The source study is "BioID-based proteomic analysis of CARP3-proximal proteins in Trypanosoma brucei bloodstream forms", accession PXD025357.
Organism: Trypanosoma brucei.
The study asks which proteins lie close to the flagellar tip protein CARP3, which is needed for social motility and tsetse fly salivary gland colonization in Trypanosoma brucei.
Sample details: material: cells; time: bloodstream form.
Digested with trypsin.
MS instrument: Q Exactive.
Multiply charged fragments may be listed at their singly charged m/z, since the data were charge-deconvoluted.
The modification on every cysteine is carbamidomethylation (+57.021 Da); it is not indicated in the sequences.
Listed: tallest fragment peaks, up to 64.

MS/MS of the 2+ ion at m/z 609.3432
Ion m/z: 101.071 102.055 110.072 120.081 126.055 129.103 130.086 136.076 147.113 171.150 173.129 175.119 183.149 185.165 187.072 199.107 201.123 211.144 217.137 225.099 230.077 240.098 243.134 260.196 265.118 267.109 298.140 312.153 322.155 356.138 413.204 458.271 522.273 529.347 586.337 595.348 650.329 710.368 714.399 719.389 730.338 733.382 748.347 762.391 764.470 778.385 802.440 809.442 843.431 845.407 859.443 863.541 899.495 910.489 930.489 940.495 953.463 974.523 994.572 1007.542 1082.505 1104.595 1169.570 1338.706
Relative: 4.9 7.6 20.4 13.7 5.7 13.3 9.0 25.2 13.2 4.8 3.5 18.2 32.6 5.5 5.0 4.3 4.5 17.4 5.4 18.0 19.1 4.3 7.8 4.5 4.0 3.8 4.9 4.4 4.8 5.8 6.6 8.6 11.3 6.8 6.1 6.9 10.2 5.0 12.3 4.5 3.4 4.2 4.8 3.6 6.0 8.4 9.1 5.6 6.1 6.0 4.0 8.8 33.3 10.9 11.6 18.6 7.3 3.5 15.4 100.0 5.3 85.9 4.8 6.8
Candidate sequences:
- LPPTVDTYALK	99%
Chemical formula: C57H92N12O17
Calculated monoisotopic mass: 1216.6703 Da
Explained intensity: 47%
Bond coverage: 8 of 10
Source protein: Polyadenylate-binding protein (Tb09.211.2150, Q38DU2)
Residues: 103-113
What each peak is:
- y1-H2O, 129.103
- y1-NH3, 130.086
- immonium Y, 136.076
- y1, 147.113
- internal-TV-CO, 173.129
- a2, 183.149
- internal-PT, 199.107
- internal-TV, 201.123
- b2, 211.144
- y2, 260.196
- internal-TY, 265.118
- internal-PTVD, 413.204
- y5, 595.348
- y6, 710.368
- y7, 809.442
- y8, 910.489
- y9, 1007.542
- y10, 1104.595